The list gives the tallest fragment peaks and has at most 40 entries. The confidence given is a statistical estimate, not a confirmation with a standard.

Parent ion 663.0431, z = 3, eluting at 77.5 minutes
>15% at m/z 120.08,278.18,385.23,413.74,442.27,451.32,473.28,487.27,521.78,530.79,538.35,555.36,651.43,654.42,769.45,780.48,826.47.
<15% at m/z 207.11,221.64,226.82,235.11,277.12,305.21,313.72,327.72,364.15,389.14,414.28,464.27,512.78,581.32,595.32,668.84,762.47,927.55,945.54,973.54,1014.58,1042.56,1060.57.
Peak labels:
451.32: y1 +K[TMTpro]
538.35: y2 +S
651.43: y3 +L
780.48: y4 +E
927.55: y5 +F
464.27: y5++
1014.58: y6 +S
442.27: b1 +[TMTpro]-H
221.64: b1++
555.36: b2 +I
278.18: b2++
654.42: b3 +V
327.72: b3++
769.45: b4 +D
385.23: b4++
826.47: b5 +G
413.74: b5++
973.54: b6 +F
487.27: b6++
1060.57: b7 +S
530.79: b7++
668.84: b9++ +FE
762.47: y4-H2O
1042.56: b7-H2O
521.78: b7-H2O++
595.32: b8-H2O++
414.28: a1
945.54: a6
207.11: int FS-CO
235.11: int FS
277.12: int FE
364.15: int SFE
120.08: imm. F
305.21: whole tag
Possible sequences:
1. [TMTpro]-HIVDGFSFELSK[TMTpro] - very strong
Calculated mass: 1986.1072 Da
Intensity explained: 91%
Bond coverage: 11 of 11
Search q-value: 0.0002

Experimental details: enzyme=trypsin. Instrument for these spectra: Orbitrap Fusion Lumos.